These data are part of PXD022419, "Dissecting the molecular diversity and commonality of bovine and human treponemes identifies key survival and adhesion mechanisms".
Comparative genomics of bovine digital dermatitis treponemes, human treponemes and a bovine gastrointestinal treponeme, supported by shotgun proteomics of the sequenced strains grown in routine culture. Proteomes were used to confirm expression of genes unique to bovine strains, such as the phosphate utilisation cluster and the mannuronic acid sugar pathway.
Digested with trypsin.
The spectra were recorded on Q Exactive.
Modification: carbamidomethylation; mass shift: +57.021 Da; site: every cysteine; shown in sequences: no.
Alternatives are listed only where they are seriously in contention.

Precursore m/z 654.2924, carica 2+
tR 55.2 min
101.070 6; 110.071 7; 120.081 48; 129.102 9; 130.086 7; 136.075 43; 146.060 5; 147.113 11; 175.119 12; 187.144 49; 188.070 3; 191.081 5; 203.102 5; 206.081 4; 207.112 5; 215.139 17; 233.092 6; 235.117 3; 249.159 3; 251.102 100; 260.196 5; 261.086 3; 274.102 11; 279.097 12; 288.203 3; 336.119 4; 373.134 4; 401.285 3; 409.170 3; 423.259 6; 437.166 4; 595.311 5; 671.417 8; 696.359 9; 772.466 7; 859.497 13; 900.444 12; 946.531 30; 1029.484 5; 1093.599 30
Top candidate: DYEGFTGDYIK
Probability correct: 99%
Modifications: none
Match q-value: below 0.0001
Observed mass: 1306.570 Da
Residues whose order the peaks leave open: D1-Y2, G4-F5, G7-D8
Labelled peaks: y1 = 147.11; y2 = 260.20; y3 = 423.26; y5 = 595.31; y6 = 696.36; y8 = 900.44; y9 = 1029.48; b2 = 279.10; y1-H2O = 129.10; y1-NH3 = 130.09; b2-H2O = 261.09; a2 = 251.10; internal TGD = 274.10; internal GDY = 336.12; internal TGDY = 437.17; imm F = 120.08; imm Y = 136.08
Probably mixed in: TLFSSTGNVIIR, 2+, precursor 654.37. Ions: y1 = 175.12; b2 = 215.14; y2 = 288.20; y3 = 401.29; y6 = 671.42; y7 = 772.47; y8 = 859.50; y9 = 946.53; y10 = 1093.60